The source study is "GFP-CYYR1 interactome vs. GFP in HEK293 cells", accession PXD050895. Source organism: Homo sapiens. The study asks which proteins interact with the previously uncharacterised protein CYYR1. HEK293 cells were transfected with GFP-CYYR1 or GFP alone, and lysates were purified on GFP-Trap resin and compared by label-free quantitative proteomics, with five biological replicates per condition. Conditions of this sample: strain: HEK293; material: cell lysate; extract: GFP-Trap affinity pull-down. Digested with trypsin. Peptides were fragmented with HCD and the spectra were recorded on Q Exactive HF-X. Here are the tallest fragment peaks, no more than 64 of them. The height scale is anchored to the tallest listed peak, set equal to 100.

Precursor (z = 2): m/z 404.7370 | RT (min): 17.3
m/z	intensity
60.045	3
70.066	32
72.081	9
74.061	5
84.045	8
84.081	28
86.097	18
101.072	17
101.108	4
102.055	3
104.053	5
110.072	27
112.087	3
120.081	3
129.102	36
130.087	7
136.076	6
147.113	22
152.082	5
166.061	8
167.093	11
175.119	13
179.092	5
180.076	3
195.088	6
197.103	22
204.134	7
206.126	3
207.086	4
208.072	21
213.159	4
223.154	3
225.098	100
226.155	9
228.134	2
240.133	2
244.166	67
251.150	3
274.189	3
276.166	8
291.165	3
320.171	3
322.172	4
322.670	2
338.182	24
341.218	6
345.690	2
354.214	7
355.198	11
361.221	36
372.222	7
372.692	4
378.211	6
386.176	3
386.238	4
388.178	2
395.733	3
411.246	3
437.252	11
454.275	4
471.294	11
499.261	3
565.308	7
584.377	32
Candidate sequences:
1. SHLVQPK, 99%
Chemical formula: C36H61N11O10 | Monoisotopic mass: 807.4603 Da | Error: -1.0 ppm | Share of listed intensity explained: 78% | Cleavages seen: 6 of 6 | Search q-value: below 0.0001 | Protein match: Golgin subfamily A member 4 (GOLGA4, Q13439) | Neutral mass: 807.459 Da | Stretches of unproven order: none
Assigned peaks: 147.11 = y1 | 244.17 = y2 | 372.22 = y3 | 471.29 = y4 | 584.38 = y5 | 361.22 = y6(2+) | 225.10 = b2 | 338.18 = b3 | 437.25 = b4 | 565.31 = b5 | 129.10 = y1-H2O | 130.09 = y1-NH3 | 226.16 = y2-H2O | 354.21 = y3-H2O | 355.20 = y3-NH3 | 207.09 = b2-H2O | 320.17 = b3-H2O | 60.05 = a1 | 197.10 = a2 | 395.73 = precursor-H2O(2+) | 213.16 = internal LV | 223.15 = internal HL-CO | 228.13 = internal VQ | 251.15 = internal HL | 341.22 = internal LVQ | 70.07 = Imm-P | 72.08 = Imm-V | 84.05 = Imm-Q-NH3 | 84.08 = Imm-K-NH3 | 86.10 = Imm-L/I | 101.07 = Imm-Q | 101.11 = Imm-K | 110.07 = Imm-H